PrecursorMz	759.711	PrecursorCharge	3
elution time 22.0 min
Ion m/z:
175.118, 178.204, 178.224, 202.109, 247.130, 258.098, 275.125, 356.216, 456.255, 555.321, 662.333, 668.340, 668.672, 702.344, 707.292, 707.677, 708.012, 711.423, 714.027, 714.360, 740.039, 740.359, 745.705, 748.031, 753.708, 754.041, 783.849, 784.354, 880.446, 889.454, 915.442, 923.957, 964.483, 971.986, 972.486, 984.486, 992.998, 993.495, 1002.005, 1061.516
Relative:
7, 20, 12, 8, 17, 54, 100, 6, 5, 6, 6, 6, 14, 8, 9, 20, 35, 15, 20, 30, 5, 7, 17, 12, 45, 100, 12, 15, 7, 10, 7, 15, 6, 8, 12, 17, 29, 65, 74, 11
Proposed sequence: HHPEHMSGRPREDRVPPSR
Conf.: 0.90
Modified residues: none | Monoisotopic mass: 2276.1093 Da | Share of listed intensity explained: 66% | Bonds covered: 6 of 18 | Species: Macaca mulatta | Measured neutral mass: 2276.111 Da
Identified fragments: 175.118: y(1), 247.130: a(2), 275.125: b(2), 356.216: y(6)++, 456.255: y(4), 555.321: y(5), 668.340: y(17)+++, 711.423: y(6), 714.027: y(18)+++, 714.360: y(18)+++ iso1, 753.708: precursor-H2O+++, 754.041: precursor-H2O+++ iso1, 783.849: b(13)++, 784.354: b(13)++ iso1, 880.446: y(15)-NH3++, 992.998: y(17)-H2O++, 993.495: y(17)-NH3++, 1002.005: y(17)++, 1061.516: y(18)-H2O++

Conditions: Sample origin: Macaca mulatta. Digestion of the proteins employed trypsin. The instrument was Orbitrap Fusion Lumos, and the fragmentation method was HCD.